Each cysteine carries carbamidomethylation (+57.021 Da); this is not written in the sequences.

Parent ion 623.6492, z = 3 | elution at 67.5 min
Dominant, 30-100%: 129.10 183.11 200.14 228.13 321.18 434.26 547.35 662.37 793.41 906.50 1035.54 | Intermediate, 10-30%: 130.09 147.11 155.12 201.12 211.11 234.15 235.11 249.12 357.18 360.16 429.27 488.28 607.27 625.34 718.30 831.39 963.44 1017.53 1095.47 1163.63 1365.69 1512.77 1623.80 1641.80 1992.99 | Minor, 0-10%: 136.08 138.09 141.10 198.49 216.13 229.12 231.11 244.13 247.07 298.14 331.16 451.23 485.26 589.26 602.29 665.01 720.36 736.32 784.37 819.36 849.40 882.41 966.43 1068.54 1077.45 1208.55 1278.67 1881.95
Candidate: NLEFSDKEIMDIISSK
Confidence: almost certain
Modifications: none
Calculated monoisotopic mass: 1867.9237 Da
Intensity explained: 72%
Bond coverage: 14 of 15
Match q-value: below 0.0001
From protein: GntR family transcriptional regulator (FUT82_10530, A0A0B7GU03)
Residues: 100-115
Neutral mass: 1867.926 Da
Order not shown by the fragments: N1-L2
Matched peaks: 200.14 a2, 321.18 y3, 793.41 y7, 906.50 y8, 129.10 y1-H2O, 1035.54 y9, 434.26 y4, 662.37 y6, 183.11 int(IS-H2O), 547.35 y5, 228.13 b2, 234.15 y2, 1163.63 y10, 1512.77 y13, 1365.69 y12, 357.18 b3, 360.16 int(IMD), 963.44 b8, 211.11 b2-NH3, 1641.80 y14, 201.12 int(IS), 147.11 y1, 1623.80 y14-H2O, 1017.53 y9-H2O, 235.11 int(FS), 130.09 y1-NH3, 247.07 int(MD), 244.13 int(DK), 229.12 int(DI), 1278.67 y11, 216.13 y2-H2O, 331.16 int(SDK)

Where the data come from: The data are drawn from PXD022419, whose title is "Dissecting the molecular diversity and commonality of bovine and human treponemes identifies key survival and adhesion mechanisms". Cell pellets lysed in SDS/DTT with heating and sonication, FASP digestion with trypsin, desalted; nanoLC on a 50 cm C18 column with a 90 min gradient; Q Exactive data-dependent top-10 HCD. Recorded for this sample: organism: Treponema phagedenis; material: cell pellet. Proteins were proteolysed with trypsin. Acquisition instrument: Q Exactive.